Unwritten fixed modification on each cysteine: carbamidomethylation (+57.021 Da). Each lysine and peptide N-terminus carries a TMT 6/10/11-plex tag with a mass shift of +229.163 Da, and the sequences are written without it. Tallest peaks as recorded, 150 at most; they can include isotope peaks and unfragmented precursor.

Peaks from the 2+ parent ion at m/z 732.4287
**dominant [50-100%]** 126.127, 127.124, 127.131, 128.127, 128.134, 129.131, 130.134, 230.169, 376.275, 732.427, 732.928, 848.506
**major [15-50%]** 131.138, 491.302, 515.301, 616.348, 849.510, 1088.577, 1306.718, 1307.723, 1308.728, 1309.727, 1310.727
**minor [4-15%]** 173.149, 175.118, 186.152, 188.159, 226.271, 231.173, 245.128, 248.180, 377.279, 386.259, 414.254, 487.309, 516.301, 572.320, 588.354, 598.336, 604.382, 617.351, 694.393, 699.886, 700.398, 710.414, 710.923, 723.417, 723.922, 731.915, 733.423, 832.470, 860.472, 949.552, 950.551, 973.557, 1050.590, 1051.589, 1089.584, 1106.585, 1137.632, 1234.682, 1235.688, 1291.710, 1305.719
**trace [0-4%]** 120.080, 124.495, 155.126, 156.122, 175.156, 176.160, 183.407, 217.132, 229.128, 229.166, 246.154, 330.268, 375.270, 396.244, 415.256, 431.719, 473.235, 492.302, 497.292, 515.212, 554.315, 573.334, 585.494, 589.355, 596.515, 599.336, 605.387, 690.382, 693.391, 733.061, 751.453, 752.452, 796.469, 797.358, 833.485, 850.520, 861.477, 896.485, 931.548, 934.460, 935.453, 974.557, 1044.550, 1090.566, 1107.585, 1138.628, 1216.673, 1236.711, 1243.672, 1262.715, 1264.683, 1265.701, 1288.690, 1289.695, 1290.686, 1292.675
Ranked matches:
- PSTTPFIDK (confidence 99%)
PTMs: only the fixed ones; Monoisotopic mass: 1462.8437 Da; Mass error: -0.6 ppm; Share of listed intensity explained: 79%; Backbone bonds with an ion: 8 of 8; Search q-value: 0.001; From protein: Microtubule-associated protein 4 (MAP4, P27816); Position in protein: 898-906; Taxon: Homo sapiens; Precursor neutral mass: 1462.843 Da; Order not fixed by the main ion series: none
Marked peaks: 120.080 [immonium F]; 126.127 [reporter]; 127.124 [reporter]; 127.131 [reporter]; 128.127 [reporter]; 128.134 [reporter]; 129.131 [reporter]; 130.134 [reporter]; 131.138 [reporter]; 217.132 [internal PF-28]; 230.169 [tag ion]; 231.173 [tag ion 13C]; 245.128 [internal PF]; 376.275 [y1]; 377.279 [y1 13C]; 386.259 [a2]; 396.244 [b2-18]; 414.254 [b2]; 415.256 [b2 13C]; 473.235 [internal PFID]; 487.309 [a3]; 491.302 [y2]; 492.302 [y2 13C]; 497.292 [b3-18]; 515.301 [b3]; 516.301 [b3 13C]; 588.354 [a4]; 589.355 [a4 13C]; 598.336 [b4-18]; 599.336 [b4-18 13C]; 604.382 [y3]; 605.387 [y3 13C]; 616.348 [b4]; 617.351 [b4 13C]; 723.417 [precursor-18^2]; 723.922 [precursor-18^2 13C]; 732.427 [precursor^2]; 732.928 [precursor^2 13C]; 733.423 [precursor^2 13C2]; 751.453 [y4]; 752.452 [y4 13C]; 832.470 [a6]; 848.506 [y5]; 849.510 [y5 13C]; 850.520 [y5 13C2]; 860.472 [b6]; 861.477 [b6 13C]; 931.548 [y6-18]; 949.552 [y6]; 950.551 [y6 13C]; 973.557 [b7]; 974.557 [b7 13C]; 1088.577 [b8]; 1089.584 [b8 13C]; 1137.632 [y8]; 1138.628 [y8 13C]

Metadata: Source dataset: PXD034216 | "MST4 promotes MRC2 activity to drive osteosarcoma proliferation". Sample species: Homo sapiens. Recorded for this sample: strain: SaOS-2; material: osteosarcoma cells; tmt mix: MST4 overexpression and empty vector control, three replicates each. The protease used was trypsin. The spectra come from Orbitrap Fusion, and fragmentation was by HCD.